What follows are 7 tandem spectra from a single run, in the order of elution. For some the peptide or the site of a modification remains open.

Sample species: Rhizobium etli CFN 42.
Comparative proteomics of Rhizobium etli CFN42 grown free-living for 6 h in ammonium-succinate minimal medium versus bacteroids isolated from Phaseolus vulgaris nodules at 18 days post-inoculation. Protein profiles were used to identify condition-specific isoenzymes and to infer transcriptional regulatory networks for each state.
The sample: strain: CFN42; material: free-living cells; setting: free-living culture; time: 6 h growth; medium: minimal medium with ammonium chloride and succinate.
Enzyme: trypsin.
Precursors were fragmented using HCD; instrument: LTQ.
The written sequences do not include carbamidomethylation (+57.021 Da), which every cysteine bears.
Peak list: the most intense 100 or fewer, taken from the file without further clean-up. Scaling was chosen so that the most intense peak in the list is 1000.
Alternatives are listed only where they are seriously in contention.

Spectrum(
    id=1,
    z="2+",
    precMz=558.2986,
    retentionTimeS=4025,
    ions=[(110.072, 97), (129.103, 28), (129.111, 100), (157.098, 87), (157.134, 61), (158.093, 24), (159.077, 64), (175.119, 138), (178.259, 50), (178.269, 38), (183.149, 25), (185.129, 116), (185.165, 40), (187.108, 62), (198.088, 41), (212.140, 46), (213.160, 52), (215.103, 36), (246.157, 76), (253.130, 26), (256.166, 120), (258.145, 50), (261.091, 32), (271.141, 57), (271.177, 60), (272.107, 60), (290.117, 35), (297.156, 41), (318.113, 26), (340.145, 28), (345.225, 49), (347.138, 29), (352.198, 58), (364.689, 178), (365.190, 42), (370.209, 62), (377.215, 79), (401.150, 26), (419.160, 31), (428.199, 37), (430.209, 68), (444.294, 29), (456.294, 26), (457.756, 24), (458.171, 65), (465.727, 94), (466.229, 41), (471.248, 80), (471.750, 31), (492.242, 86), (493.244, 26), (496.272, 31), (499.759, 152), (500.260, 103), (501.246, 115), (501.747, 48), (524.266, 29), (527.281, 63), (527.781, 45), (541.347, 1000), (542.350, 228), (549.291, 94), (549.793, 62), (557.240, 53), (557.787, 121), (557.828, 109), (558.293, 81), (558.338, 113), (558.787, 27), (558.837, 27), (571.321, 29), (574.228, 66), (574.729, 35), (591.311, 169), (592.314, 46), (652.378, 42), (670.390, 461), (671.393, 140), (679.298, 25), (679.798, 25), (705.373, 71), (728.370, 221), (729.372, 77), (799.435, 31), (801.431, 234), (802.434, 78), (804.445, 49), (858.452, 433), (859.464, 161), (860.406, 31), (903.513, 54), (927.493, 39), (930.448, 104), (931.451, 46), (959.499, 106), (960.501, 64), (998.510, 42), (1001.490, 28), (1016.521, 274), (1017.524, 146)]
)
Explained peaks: y1+ +R = 175.119 | y2+ +A = 246.157 | y3+ +V = 345.225 | y4+ +V = 444.294 | y5+ +P = 541.347 | y5++ = 271.177 | y6+ +E = 670.390 | y7+ +M = 801.431 | y8+ +G = 858.452 | y9+ +T = 959.499 | y10+ +G = 1016.521 | b2+ +VG = 157.098 | b3+ +T = 258.145 | y1-NH3+ = 158.093 | y6-H2O+ = 652.378 | y9-H2O++ = 471.248 | y10-H2O+ = 998.510 | y10-H2O++ = 499.759 | b4-H2O+ = 297.156 | b5-H2O+ = 428.199 | a2+ = 129.103 | p-H2O++ = 549.291 | internal GT = 159.077 | internal ME = 261.091 | internal TGM-H2O = 272.107 | internal TGM = 290.117 | internal GME = 318.113 | internal GTGM = 347.138 | internal TGME = 419.160 | y9-H2O++ isotope = 471.750 | y10-H2O++ isotope = 500.260 | y5+ isotope = 542.350 | p-H2O++ isotope = 549.793 | y6+ isotope = 671.393 | y7+ isotope = 802.434 | y9+ isotope = 960.501 | y10+ isotope = 1017.524
Assignment: VGTGMEPVVAR [99%]
Share of listed intensity explained: 54% | Protein's organism: Rhizobium etli | Measured neutral mass: 1114.583 Da

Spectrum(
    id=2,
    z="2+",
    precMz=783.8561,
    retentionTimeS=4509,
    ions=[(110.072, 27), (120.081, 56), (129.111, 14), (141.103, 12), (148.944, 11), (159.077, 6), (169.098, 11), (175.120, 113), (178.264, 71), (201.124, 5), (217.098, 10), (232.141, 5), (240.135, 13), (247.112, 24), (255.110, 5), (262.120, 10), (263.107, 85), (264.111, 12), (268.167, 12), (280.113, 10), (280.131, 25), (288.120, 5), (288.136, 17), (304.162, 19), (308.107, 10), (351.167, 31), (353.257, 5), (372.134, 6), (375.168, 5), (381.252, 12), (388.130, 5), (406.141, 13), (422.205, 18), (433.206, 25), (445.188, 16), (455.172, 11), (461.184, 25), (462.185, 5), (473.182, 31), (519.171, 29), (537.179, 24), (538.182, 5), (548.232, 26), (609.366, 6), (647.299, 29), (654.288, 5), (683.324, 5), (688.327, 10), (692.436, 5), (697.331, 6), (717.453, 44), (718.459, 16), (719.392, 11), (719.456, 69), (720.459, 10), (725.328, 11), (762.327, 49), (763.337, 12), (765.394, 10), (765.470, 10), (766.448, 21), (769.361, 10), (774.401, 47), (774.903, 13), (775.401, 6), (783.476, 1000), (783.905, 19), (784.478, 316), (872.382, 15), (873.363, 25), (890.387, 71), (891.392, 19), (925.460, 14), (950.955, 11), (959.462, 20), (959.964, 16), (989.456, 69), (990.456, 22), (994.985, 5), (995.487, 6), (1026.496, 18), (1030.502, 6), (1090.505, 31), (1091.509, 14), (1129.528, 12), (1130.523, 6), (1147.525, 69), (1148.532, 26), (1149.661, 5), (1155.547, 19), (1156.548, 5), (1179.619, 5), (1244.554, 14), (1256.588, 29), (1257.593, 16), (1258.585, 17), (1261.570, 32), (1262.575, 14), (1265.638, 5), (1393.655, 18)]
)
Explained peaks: y1+ +R = 175.120 | y2+ +E = 304.162 | y3+ +E = 433.206 | y4+ +D = 548.232 | y5+ +V = 647.299 | y6+ +D = 762.327 | y7+ +Q = 890.387 | y8+ +V = 989.456 | y9+ +T = 1090.505 | y10+ +G = 1147.525 | y11+ +N = 1261.570 | b2+ +AS = 159.077 | y7-H2O+ = 872.382 | y7-NH3+ = 873.363 | b3-H2O+ = 288.136 | immonium F = 120.081 | y6+ isotope = 763.337 | y7+ isotope = 891.392 | y8+ isotope = 990.456 | y9+ isotope = 1091.509 | y10+ isotope = 1148.532 | y11+ isotope = 1262.575
Assignment: ASFNGTVQDVDEER [99%]
Share of listed intensity explained: 23% | Protein's organism: Rhizobium etli | Measured neutral mass: 1565.698 Da

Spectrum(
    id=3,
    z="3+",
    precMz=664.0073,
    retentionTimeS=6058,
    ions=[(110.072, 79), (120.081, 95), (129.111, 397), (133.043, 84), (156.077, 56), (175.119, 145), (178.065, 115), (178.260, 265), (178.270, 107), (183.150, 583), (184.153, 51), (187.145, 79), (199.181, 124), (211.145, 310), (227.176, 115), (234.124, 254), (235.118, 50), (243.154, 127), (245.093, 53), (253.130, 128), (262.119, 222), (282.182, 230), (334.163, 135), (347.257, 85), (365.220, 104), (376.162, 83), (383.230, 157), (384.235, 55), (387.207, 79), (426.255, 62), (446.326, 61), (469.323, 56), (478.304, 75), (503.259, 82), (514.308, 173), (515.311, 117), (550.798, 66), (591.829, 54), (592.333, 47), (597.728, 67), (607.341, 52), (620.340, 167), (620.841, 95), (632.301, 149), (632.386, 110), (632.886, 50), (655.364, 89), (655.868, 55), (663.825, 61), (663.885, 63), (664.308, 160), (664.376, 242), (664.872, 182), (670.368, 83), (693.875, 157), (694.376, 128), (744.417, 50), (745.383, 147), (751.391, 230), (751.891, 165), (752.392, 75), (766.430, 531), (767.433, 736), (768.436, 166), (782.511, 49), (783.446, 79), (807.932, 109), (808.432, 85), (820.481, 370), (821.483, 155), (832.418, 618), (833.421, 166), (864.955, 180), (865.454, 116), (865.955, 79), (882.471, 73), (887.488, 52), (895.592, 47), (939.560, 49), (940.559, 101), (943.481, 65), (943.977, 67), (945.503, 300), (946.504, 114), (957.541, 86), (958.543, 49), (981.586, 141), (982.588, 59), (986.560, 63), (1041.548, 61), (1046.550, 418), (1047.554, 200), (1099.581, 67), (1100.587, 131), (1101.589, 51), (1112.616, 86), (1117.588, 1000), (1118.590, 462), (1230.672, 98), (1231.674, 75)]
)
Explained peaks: y1+ +R = 175.119 | y8+ = 820.481 | y9+ +H = 957.541 | y11++ +PQ = 591.829 | y12++ +G = 620.340 | y13++ +F = 693.875 | y14++ +N[+0.9840] = 751.391 | y15++ +I = 807.932 | y16++ +N = 864.955 | b2+ +NF = 262.119 | b3+ +N = 376.162 | b2-NH3+ = 245.093 | a2+ = 234.124 | immonium H = 110.072 | immonium F = 120.081 | y11++ isotope = 592.333 | y12++ isotope = 620.841 | y13++ isotope = 694.376 | y14++ isotope = 751.891 | y14++ 2nd isotope = 752.392 | y15++ isotope = 808.432 | y8+ isotope = 821.483 | y16++ isotope = 865.454 | y16++ 2nd isotope = 865.955 | y9+ isotope = 958.543
Assignment: NFNIN[+0.9840]FGPQHPAAHGVLR [98%]
Share of listed intensity explained: 22% | Protein's organism: Rhizobium etli | Measured neutral mass: 1989.000 Da

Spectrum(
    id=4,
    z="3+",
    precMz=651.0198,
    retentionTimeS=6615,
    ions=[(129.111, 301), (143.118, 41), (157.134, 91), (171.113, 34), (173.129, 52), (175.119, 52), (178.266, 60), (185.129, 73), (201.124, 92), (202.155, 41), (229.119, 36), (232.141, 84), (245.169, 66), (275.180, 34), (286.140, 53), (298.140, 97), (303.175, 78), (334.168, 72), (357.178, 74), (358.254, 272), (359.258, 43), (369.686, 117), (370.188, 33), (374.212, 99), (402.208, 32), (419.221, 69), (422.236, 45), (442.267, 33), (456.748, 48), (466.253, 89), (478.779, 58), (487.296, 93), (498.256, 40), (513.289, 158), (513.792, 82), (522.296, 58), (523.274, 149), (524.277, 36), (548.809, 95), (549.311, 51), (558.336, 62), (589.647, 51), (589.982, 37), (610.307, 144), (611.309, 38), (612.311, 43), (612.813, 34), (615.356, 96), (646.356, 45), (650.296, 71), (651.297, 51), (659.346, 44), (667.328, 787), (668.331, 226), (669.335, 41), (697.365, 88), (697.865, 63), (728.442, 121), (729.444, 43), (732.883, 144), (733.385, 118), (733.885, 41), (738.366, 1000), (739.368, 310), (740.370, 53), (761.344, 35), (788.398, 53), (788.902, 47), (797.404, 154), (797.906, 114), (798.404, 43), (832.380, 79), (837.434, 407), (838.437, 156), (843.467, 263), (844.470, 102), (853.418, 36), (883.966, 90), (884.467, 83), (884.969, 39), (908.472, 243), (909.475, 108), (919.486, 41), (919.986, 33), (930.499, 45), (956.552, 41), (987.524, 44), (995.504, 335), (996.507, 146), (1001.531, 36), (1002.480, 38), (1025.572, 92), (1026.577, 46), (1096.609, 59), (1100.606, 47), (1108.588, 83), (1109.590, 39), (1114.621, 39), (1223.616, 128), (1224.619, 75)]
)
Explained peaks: y1+ +R = 175.119 | y6+ = 610.307 | y8+ +DK = 853.418 | y10+ +AA = 995.504 | y10++ = 498.256 | y11+ +L = 1108.588 | y13++ +VW = 697.365 | b2+ +AL = 185.129 | b11+ = 1025.572 | b12+ +A = 1096.609 | y19-H2O++ = 930.499 | a2+ = 157.134 | y6+ isotope = 611.309 | y6+ 2nd isotope = 612.311 | y13++ isotope = 697.865 | y10+ isotope = 996.507 | b11+ isotope = 1026.577 | y11+ isotope = 1109.590
Assignment: ALSGGIGVWLAADKYGGSAR isolated at M+2 [40%]
Measured neutral mass: 1950.038 Da (M+2 peak)

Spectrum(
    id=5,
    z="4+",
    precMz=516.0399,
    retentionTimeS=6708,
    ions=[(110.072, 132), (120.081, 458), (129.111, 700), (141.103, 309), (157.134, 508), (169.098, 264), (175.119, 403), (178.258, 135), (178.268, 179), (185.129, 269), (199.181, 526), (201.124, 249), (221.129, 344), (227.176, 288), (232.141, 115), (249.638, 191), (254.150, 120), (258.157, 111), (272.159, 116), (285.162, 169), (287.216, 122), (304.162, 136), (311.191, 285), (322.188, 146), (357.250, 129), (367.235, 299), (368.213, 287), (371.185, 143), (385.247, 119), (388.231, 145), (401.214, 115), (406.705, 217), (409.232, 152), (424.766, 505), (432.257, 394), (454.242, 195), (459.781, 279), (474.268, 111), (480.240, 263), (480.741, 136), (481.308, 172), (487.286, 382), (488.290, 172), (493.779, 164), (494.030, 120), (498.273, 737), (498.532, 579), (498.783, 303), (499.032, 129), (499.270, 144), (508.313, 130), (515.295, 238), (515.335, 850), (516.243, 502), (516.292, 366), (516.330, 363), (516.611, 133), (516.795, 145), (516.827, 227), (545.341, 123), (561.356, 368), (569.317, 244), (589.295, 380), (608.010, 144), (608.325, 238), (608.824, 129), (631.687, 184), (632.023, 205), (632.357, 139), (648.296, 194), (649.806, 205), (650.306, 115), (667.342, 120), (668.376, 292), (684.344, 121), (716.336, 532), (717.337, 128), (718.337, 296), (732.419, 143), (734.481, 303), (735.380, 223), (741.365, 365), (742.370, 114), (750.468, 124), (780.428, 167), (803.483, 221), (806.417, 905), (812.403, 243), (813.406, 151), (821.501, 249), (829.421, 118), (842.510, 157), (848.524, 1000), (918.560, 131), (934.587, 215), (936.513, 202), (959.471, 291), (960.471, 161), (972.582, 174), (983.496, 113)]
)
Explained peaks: y1+ +R = 175.119 | y4+ +GVT = 432.257 | y5+ +H = 569.317 | y5++ = 285.162 | y6+ +N[+0.9840] = 684.344 | y7+ +G = 741.365 | y7++ = 371.185 | y8+ +A = 812.403 | y8++ = 406.705 | y9+ +F = 959.471 | y9++ = 480.240 | y17+++ = 608.010 | y18+++ +A = 631.687 | b2+ +AP = 169.098 | b9+ = 918.560 | b9++ = 459.781 | y2-H2O+ = 258.157 | a2+ = 141.103 | immonium H = 110.072 | immonium F = 120.081 | y9++ isotope = 480.741 | y18+++ isotope = 632.023 | y18+++ 2nd isotope = 632.357 | y7+ isotope = 742.370 | y8+ isotope = 813.406 | y9+ isotope = 960.471
Assignment: APAVNRPLVAIFAGN[+0.9840]HGVTR [99%]
Share of listed intensity explained: 23% | Protein's organism: Rhizobium etli | Measured neutral mass: 2060.130 Da

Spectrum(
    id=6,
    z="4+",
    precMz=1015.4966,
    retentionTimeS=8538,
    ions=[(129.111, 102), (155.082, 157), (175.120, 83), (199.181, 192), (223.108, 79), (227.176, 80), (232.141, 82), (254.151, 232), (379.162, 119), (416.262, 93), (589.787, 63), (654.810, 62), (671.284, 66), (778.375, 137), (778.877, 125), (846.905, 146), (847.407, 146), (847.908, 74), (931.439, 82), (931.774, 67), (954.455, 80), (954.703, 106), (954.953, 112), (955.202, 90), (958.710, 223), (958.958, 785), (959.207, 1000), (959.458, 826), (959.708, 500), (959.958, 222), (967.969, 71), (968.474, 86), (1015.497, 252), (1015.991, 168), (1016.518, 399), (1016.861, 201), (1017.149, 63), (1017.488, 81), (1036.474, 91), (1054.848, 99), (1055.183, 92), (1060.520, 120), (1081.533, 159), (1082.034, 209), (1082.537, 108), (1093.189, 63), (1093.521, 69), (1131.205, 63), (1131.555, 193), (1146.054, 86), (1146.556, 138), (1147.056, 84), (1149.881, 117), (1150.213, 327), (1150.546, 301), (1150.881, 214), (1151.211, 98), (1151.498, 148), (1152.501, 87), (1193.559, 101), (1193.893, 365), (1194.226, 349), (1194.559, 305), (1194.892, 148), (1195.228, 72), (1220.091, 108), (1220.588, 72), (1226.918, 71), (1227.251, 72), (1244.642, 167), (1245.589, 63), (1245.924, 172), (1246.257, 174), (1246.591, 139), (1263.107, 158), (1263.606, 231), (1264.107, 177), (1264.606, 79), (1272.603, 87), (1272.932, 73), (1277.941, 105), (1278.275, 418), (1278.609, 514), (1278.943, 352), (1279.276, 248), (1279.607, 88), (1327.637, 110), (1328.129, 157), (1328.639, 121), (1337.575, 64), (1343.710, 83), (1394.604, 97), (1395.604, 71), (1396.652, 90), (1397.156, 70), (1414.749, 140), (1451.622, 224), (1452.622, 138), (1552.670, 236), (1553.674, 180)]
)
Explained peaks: y1+ +R = 175.120 | y2+ +G = 232.141 | y12++ = 778.375 | y13++ +H = 846.905 | y15++ +LE = 967.969 | y18++ +GGL = 1081.533 | y19++ +E = 1146.054 | y21++ +SF = 1263.107 | y22++ +E = 1327.637 | y30+++ = 1149.881 | y31+++ +M = 1193.559 | y33+++ +GV = 1245.589 | y34+++ +P = 1277.941 | y34++++ = 958.710 | b2+ +IL = 227.176 | y15-H2O++ = 958.958 | a2+ = 199.181 | internal PGV = 254.151 | y12++ isotope = 778.877 | y13++ isotope = 847.407 | y13++ 2nd isotope = 847.908 | y15-H2O++ isotope = 959.458 | y15-H2O++ 2nd isotope = 959.958 | y15++ isotope = 968.474 | y18++ isotope = 1082.034 | y18++ 2nd isotope = 1082.537 | y19++ isotope = 1146.556 | y19++ 2nd isotope = 1147.056 | y30+++ isotope = 1150.213 | y30+++ 2nd isotope = 1150.546 | y30+++ 3rd isotope = 1150.881 | y31+++ isotope = 1193.893 | y31+++ 2nd isotope = 1194.226 | y31+++ 3rd isotope = 1194.559 | y33+++ isotope = 1245.924 | y33+++ 2nd isotope = 1246.257 | y33+++ 3rd isotope = 1246.591 | y21++ isotope = 1263.606 | y21++ 2nd isotope = 1264.107 | y21++ 3rd isotope = 1264.606 | y34+++ isotope = 1278.275 | y34+++ 2nd isotope = 1278.609 | y34+++ 3rd isotope = 1278.943 | y22++ isotope = 1328.129 | y22++ 2nd isotope = 1328.639
Assignment: ILPGVMGNDLSGLHESFEGGLLEHPHYTRPQEWEGR isolated at M+1 [95%]
Share of listed intensity explained: 55% | Protein's organism: Rhizobium etli | Measured neutral mass: 4057.957 Da (M+1 peak)

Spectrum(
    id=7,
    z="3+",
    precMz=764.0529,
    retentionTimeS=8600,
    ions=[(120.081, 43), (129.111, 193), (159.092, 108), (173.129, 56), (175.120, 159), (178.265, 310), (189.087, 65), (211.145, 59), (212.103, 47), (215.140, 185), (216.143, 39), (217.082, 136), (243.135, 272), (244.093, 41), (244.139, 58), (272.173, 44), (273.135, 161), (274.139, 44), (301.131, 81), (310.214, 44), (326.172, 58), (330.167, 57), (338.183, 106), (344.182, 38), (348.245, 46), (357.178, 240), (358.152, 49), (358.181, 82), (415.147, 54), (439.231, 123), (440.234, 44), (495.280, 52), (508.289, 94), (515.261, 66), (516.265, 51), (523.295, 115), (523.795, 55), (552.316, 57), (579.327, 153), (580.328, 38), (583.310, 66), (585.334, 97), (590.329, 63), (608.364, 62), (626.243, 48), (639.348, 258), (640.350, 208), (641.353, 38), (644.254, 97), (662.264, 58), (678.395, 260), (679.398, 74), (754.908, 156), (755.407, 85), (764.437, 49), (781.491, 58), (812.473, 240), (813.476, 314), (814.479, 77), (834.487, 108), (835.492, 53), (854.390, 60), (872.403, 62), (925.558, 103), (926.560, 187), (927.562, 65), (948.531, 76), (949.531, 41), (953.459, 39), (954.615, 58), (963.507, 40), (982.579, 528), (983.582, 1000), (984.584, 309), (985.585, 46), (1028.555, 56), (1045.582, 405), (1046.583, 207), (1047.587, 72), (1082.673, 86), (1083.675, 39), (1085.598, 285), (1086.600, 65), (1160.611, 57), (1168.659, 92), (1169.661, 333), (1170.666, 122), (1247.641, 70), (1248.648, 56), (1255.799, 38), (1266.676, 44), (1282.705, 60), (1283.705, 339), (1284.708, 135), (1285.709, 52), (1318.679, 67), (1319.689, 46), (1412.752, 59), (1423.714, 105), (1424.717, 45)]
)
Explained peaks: y1+ +R = 175.120 | y2+ +Y = 338.183 | y4+ +GI = 508.289 | y5+ +A = 579.327 | y6+ +V = 678.395 | y8+ +GV = 834.487 | y9+ +N = 948.531 | y10+ +P = 1045.582 | y10++ = 523.295 | y11+ +D = 1160.611 | y12+ +S = 1247.641 | y13+ +A = 1318.679 | b7+ = 662.264 | b9+ +PL = 872.403 | y10-NH3+ = 1028.555 | b4-H2O+ = 415.147 | b7-H2O+ = 644.254 | b9-H2O+ = 854.390 | b10-H2O+ = 953.459 | internal DAG = 244.093 | internal PLV = 310.214 | internal PLVASD = 583.310 | y10++ isotope = 523.795 | y5+ isotope = 580.328 | y6+ isotope = 679.398 | y8+ isotope = 835.492 | y9+ isotope = 949.531 | y10+ isotope = 1046.583 | y10+ 2nd isotope = 1047.587 | y12+ isotope = 1248.648 | y13+ isotope = 1319.689
Assignment: ETSDAGTPLVASDPNGVVAGIYR isolated at M+1 [99%]
Share of listed intensity explained: 25% | Protein's organism: Rhizobium etli | Measured neutral mass: 2289.137 Da (M+1 peak)